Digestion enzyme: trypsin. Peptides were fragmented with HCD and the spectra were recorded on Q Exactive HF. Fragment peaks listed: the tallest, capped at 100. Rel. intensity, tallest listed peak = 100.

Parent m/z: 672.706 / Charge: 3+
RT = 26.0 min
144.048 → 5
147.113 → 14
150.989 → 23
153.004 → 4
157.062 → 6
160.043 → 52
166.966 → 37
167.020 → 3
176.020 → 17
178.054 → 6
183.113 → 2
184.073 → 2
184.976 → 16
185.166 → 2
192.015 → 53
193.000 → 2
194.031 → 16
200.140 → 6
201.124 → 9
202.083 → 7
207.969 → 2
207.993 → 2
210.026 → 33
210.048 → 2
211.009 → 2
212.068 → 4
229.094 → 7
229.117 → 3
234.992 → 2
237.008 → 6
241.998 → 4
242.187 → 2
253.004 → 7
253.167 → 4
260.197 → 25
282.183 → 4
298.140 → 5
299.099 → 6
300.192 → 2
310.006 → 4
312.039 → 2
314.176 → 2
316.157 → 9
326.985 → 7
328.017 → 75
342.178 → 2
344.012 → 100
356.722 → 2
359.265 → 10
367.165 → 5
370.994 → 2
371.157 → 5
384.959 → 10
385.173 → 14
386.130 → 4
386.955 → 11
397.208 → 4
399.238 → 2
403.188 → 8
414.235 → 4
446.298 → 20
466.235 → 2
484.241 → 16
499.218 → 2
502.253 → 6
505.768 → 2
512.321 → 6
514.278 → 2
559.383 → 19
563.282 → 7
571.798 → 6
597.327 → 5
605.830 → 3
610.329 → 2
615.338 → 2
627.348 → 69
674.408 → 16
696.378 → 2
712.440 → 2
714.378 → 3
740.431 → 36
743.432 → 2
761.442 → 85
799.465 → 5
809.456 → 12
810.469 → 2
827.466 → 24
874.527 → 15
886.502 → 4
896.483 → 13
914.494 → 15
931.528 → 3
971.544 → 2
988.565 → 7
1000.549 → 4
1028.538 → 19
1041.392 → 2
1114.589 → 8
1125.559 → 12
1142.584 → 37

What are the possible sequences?
LRELDLSSNNISDISVLK
Conf.: 0.99

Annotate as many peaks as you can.
147.113: y1, 183.113: int LS-H2O, 184.073: int SN-H2O, 201.124: int LS, 202.083: int SN, 229.094: int NN, 229.117: int LD, 242.187: y2-H2O, 253.167: b2-NH3, 260.197: y2, 282.183: int ISV-H2O, 300.192: int ISV, 314.176: b5^2, 342.178: int NNI, 359.265: y3, 399.238: b3, 414.235: b7^2, 446.298: y4, 505.768: b9-H2O^2, 512.321: b4, 559.383: y5, 563.282: b10-NH3^2, 571.798: b10^2, 627.348: b5, 674.408: y6, 712.440: a6, 740.431: b6, 743.432: y7-H2O, 761.442: y7, 799.465: a7, 809.456: b7-H2O, 827.466: b7, 874.527: y8, 886.502: a8, 896.483: b8-H2O, 914.494: b8, 971.544: y9-NH3, 988.565: y9, 1000.549: a9, 1028.538: b9, 1114.589: a10, 1125.559: b10-NH3, 1142.584: b10

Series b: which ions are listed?
b3, b4, b5, b6, b7, b8, b9 and b10.